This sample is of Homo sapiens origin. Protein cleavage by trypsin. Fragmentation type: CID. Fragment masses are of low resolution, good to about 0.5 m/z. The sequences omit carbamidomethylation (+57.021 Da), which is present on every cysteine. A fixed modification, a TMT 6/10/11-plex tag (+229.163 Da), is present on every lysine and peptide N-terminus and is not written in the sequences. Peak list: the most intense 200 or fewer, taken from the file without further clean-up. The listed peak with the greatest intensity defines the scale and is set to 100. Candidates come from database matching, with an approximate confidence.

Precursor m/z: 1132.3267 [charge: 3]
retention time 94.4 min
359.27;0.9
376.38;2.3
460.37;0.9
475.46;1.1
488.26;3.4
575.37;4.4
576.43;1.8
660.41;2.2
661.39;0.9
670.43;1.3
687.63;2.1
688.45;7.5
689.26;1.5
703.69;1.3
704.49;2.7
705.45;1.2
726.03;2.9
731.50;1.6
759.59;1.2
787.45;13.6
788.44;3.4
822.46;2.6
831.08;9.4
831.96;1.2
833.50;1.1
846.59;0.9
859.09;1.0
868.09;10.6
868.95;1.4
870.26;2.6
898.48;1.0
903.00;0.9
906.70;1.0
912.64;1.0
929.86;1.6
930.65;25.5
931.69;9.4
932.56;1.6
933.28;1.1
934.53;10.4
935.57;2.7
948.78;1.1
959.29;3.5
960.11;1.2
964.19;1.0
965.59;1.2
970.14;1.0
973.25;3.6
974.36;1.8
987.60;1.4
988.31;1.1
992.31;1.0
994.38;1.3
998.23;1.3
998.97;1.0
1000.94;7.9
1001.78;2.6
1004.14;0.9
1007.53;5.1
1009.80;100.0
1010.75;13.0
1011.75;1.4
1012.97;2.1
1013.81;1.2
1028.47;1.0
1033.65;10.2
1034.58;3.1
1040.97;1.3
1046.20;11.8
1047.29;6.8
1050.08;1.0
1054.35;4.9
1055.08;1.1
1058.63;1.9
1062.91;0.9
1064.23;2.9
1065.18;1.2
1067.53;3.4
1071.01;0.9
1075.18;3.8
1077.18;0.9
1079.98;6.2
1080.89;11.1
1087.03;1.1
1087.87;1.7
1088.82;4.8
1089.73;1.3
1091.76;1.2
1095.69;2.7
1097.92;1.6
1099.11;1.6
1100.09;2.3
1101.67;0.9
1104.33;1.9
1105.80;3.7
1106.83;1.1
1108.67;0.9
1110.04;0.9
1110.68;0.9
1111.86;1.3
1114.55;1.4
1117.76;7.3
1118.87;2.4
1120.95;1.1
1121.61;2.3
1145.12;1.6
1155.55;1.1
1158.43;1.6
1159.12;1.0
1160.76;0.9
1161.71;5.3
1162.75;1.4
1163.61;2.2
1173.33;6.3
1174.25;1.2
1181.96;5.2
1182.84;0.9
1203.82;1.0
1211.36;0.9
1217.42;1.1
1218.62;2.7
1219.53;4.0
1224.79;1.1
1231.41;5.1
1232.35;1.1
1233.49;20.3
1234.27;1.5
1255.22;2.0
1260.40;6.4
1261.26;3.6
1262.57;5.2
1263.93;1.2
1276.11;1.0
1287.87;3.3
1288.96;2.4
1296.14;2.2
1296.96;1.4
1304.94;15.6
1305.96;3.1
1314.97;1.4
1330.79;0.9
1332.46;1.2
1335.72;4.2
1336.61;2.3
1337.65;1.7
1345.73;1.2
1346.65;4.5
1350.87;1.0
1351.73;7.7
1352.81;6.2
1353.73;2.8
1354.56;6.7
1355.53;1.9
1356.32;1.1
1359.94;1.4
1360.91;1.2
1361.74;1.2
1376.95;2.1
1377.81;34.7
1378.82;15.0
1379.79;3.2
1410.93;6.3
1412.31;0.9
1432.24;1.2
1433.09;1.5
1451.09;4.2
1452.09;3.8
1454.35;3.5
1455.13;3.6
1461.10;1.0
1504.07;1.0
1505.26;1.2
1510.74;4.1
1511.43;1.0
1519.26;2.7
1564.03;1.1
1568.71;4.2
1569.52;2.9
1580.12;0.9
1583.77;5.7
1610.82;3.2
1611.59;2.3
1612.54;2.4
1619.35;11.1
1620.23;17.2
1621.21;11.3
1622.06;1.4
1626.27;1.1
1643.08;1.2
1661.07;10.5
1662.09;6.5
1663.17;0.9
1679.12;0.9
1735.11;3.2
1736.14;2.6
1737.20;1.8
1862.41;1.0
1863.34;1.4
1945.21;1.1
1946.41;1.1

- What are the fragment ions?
  376.38 y1+, 704.49 y4+, 930.65 y6+, 1287.87 y7+, 726.03 y8++, 1661.07 y10+, 831.08 y10++, 1009.80 y11++, 1117.76 y13++, 1181.96 y14++, 1231.41 y15++, 1304.94 y16++, 1354.56 y17++, 1454.35 y19++, 488.26 b2+, 575.37 b3+, 688.45 b4+, 787.45 b5+, 934.53 b6+, 1033.65 b7+, 1161.71 b8+, 1377.81 b10+, 1735.11 b11+, 868.09 b11++, 973.25 b13++, 1233.49 b15++, 660.41 a4+, 689.26 b4+ isotope, 705.45 y4+ isotope, 788.44 b5+ isotope, 931.69 y6+ isotope, 935.57 b6+ isotope, 1034.58 b7+ isotope, 1162.75 b8+ isotope, 1288.96 y7+ isotope, 1378.82 b10+ isotope, 1662.09 y10+ isotope, 1736.14 b11+ isotope

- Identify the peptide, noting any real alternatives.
  * EESLVFVQTDKPIYKPEQTVK 99%